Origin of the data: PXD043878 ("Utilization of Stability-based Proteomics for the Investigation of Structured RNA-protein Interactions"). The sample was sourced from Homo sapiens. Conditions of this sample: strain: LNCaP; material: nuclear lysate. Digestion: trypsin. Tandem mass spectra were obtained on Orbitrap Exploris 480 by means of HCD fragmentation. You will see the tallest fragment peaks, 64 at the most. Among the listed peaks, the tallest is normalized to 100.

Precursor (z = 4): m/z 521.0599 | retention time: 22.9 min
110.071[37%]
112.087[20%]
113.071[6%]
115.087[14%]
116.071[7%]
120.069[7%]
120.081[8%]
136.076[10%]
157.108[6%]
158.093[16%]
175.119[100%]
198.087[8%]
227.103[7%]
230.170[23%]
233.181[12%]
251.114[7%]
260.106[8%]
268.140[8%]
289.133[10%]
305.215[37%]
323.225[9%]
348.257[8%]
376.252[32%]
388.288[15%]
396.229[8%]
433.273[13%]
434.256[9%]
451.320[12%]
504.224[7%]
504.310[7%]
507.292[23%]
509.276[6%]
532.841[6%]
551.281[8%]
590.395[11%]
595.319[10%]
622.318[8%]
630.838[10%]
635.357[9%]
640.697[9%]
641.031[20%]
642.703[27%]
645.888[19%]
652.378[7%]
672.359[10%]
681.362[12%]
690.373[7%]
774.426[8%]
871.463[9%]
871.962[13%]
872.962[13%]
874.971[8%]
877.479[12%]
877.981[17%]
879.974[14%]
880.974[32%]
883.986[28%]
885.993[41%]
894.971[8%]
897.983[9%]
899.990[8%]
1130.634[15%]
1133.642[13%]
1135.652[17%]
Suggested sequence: [TMTpro]-AMQRPETAATLK[TMTpro]R
Est. probability: 99%
Could also be: none close
Monoisotopic mass: 2080.2072 Da | Mass error: +1.6 ppm | Share of listed intensity explained: 36% | Protein's organism: Homo sapiens | Order not fixed by the main ion series: Q3-R4, P5-E6, T7-A8, L11-K12
Fragment matches: 112.087 is R-17 immonium | 157.108 is y1-18 | 158.093 is y1-17 | 175.119 is y1 | 305.215 is cleaved tag | 348.257 is a1 | 376.252 is b1 | 396.229 is b4^2 | 507.292 is b2 | 509.276 is b6^2 | 532.841 is y7^2 | 590.395 is y2-17 | 595.319 is b8^2 | 630.838 is b9^2 | 645.888 is y9^2 | 672.359 is b10-18^2 | 681.362 is b10^2 | 774.426 is b4-17